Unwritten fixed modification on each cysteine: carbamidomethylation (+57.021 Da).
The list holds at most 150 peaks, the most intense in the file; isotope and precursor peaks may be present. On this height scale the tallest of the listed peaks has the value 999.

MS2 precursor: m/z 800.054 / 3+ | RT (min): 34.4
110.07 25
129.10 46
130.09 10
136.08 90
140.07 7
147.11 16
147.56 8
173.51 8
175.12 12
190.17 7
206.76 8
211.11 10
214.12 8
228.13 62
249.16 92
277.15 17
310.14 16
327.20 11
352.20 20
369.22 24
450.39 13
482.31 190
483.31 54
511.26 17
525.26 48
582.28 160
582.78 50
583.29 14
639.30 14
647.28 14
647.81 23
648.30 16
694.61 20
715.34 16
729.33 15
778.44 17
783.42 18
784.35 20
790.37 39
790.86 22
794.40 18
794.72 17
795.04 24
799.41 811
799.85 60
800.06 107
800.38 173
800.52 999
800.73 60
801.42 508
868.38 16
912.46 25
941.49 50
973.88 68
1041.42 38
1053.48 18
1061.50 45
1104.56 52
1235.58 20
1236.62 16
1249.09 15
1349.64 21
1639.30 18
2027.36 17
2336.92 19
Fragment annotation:
* 110.07 = imm. H
* 129.10 = y1-H2O
* 130.09 = y1-NH3
* 136.08 = imm. Y
* 147.11 = y1
* 249.16 = a2
* 277.15 = b2
* 525.26 = b9^2
* 582.28 = b10^2
* 582.78 = b10^2 M+1
* 583.29 = b10^2 M+2
* 639.30 = b5-H2O
* 647.81 = b11^2
* 648.30 = b11^2 M+1
* 729.33 = b12^2
* 778.44 = y7
* 868.38 = b14^2
* 912.46 = b8
* 941.49 = y8
* 1061.50 = y18^2
* 1104.56 = y9
* 1235.58 = y10
* 1349.64 = y11
Leading candidate: YIENHGVVHNMYYN[Deamidated]TTSKVK (0.90)
Formula: C107H160N28O33S
Matched intensity: 20%
Backbone bonds with an ion: 9 of 19

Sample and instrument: The sample under study is from Homo sapiens. The proteins underwent trypsin digestion. Fragmentation was done with HCD.